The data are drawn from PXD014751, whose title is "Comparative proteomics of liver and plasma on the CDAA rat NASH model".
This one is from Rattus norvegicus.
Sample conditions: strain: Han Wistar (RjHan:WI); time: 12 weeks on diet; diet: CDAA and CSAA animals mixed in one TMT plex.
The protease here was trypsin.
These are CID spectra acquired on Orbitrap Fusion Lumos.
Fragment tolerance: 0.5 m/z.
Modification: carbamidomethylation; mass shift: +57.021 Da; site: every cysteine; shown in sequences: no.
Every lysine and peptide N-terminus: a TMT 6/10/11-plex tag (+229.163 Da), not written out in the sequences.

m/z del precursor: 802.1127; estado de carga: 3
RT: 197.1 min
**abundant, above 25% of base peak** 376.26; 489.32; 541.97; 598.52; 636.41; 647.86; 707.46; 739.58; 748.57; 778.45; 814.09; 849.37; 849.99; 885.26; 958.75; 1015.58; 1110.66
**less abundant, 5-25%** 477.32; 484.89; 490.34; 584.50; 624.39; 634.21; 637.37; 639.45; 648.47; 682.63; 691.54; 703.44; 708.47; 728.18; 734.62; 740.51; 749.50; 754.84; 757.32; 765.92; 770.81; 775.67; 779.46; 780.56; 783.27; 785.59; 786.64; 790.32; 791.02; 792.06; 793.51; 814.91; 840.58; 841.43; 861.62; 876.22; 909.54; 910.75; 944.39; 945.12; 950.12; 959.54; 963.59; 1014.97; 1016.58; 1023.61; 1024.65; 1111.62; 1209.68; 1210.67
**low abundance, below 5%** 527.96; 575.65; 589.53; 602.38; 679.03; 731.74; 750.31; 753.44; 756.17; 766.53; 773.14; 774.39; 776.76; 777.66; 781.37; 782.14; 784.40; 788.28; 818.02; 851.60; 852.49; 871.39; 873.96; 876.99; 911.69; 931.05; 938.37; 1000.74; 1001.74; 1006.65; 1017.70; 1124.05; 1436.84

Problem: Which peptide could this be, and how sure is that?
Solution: GAMLTHQNIVSNMAAFLK - near certain

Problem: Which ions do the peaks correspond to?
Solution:
y1	376.26
b7(2+)	484.89
y2	489.32
y2+i	490.34
b8(2+)	541.97
b9(2+)	598.52
b4	602.38
y3	636.41
y3+i	637.37
b10(2+)	647.86
b11(2+)	691.54
b5	703.44
y4	707.46
y4+i	708.47
b12-18(2+)	739.58
b12(2+)	748.57
y5	778.45
y5+i	779.46
y12(2+)	783.27
b13(2+)	814.09
b14-18(2+) or b6	840.58
b14(2+)	849.37
y13(2+)	851.60
b15(2+)	885.26
y6	909.54
y15(2+) or b16(2+)	958.75
b17(2+) or y16-18(2+)	1014.97
y7	1023.61
y8	1110.66
y8+i	1111.62
y9	1209.68
y9+i	1210.67
y11	1436.84

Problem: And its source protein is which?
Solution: Long-chain-fatty-acid--CoA ligase 5 (Acsl5, O88813), residues 270 to 287.